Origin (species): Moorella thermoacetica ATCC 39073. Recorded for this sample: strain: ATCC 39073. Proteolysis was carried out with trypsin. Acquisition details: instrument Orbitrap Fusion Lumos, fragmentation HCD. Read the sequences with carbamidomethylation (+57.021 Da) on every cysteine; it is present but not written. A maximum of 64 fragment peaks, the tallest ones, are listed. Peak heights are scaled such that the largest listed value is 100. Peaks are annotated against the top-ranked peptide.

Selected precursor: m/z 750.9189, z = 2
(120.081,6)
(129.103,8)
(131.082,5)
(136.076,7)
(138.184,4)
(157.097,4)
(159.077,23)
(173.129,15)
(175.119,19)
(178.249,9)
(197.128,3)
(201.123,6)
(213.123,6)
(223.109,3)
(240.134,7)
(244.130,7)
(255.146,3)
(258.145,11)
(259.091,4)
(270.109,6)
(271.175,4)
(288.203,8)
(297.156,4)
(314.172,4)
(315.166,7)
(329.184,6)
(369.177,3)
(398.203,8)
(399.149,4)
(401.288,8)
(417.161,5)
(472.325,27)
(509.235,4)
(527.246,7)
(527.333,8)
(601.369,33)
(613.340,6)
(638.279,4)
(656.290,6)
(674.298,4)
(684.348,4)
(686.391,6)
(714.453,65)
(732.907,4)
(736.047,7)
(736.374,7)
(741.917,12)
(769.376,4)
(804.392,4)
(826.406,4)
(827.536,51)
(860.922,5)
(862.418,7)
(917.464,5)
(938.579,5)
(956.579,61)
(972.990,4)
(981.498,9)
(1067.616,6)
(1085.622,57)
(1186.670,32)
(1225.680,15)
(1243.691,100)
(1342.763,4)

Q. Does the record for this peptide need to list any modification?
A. None.

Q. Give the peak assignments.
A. 129.103: internal-GV-CO | 131.082: a2 | 157.097: internal-GV | 159.077: b2 | 175.119: y1 | 240.134: b3-H2O | 258.145: b3 | 259.091: internal-EE | 271.175: y2-NH3 | 288.203: y2 | 297.156: b4-H2O | 314.172: internal-LEA | 315.166: b4 | 398.203: b5-H2O | 401.288: y3 | 417.161: internal-GTEE | 472.325: y4 | 527.246: b6-H2O | 601.369: y5 | 613.340: y11-H2O 2+ | 656.290: b7-H2O | 674.298: b7 | 714.453: y6 | 741.917: p-H2O 2+ | 769.376: b8-H2O | 827.536: y7 | 956.579: y8 | 1067.616: y9-H2O | 1085.622: y9 | 1186.670: y10 | 1225.680: y11-H2O | 1243.691: y11 | 1342.763: y12

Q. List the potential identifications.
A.
1. TGVGTEEILEAIIR - 0.99

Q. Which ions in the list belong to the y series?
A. y1, y2, y3, y4, y5, y6, y7, y8, y9, y10, y11 and y12.

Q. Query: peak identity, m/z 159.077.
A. At m/z 159.077 the ion is b2, which denotes the first 2 residues (TG), charge 1+.

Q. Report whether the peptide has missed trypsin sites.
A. None present.